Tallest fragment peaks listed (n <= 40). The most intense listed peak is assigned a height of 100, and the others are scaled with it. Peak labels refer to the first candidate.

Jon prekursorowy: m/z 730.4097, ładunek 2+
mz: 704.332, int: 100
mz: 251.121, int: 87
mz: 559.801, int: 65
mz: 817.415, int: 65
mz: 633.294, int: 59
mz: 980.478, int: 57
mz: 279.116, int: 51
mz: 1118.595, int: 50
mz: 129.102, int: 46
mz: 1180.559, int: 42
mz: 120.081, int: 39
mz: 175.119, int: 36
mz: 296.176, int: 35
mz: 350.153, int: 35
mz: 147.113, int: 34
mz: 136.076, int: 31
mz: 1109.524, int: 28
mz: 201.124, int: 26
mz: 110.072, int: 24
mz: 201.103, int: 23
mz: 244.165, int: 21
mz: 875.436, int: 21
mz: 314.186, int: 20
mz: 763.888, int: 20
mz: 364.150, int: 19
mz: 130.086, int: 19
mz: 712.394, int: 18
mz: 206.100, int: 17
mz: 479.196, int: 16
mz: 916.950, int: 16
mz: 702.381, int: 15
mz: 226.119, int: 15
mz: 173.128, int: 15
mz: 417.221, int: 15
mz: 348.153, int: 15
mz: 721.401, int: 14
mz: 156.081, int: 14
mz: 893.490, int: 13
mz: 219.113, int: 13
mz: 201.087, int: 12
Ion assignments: none made
Possible peptides: not identified
Precursor neutral mass: 1458.805 Da

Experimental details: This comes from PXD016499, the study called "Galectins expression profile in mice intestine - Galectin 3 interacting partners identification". This sample is of Mus musculus origin. Recorded for this sample: strain: C57BL/6; material: jejunum enterocytes. Protease: trypsin. Ions fragmented via HCD.